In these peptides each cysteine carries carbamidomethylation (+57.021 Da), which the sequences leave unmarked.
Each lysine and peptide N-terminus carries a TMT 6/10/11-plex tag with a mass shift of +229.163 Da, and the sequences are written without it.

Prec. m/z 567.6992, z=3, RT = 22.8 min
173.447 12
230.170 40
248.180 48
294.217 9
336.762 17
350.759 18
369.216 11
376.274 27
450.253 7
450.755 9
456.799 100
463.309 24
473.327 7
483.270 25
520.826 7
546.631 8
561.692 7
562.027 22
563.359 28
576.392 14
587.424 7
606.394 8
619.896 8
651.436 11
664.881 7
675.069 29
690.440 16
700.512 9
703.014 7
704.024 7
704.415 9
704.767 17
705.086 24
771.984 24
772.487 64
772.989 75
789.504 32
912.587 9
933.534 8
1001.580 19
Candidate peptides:
1. KLPDVNLSK | 99%
Precursor error: -2.8 ppm
Bond coverage: 7 of 8
Measured neutral mass: 1700.076 Da
Fragment matches: cleaved tag = 230.170, b1^2 = 294.217, b2^2 = 350.759, y1 = 376.274, b4^2 = 456.799, y2 = 463.309, precursor-H2O^3 = 561.692, precursor-NH3^3 = 562.027, b6^2 = 563.359, y3 = 576.392, b1 = 587.424, b7^2 = 619.896, y4 = 690.440, b2 = 700.512, y5-NH3 = 772.487, y5 = 789.504, b4 = 912.587, y7 = 1001.580

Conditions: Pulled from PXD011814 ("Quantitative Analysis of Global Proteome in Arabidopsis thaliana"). The sample analysed here came from Arabidopsis thaliana. Experimental condition: material: seedling. Protease: trypsin. MS instrument: Q Exactive | fragmentation: HCD.